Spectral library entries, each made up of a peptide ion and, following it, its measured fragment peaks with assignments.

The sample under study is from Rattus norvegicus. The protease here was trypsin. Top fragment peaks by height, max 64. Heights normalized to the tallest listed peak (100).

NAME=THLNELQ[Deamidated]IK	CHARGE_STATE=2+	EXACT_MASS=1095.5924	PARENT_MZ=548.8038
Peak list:
(102.055,11) imm. E
(110.072,55) imm. H
(120.081,22)
(122.071,18)
(127.087,10)
(129.102,72) y1-H2O+
(130.065,10)
(130.086,46) y1-NH3+
(142.086,5)
(146.060,33)
(147.113,53) y1+
(158.060,22)
(158.964,19)
(166.061,17)
(167.093,29)
(175.087,9)
(175.119,12)
(187.108,76)
(195.088,48)
(197.129,8)
(204.077,12)
(211.119,16) a2+
(215.103,9)
(221.103,17) b2-H2O+
(222.087,22)
(226.119,14)
(228.134,14) int. LN
(237.087,9)
(239.114,100) b2+
(243.134,10) int. EL
(244.092,16) int. NE
(244.129,15)
(251.150,10) int. HL
(260.197,29) y2+
(352.198,22) b3+
(357.177,29) int. LNE
(371.229,10) y3-H2O+
(466.241,9) b4+
(577.275,9) b5-H2O+
(595.284,26) b5+
(692.302,8)
(745.406,9) y6+
(837.406,9) b7+
(858.494,16) y7+
END
Estimated confidence: 0.95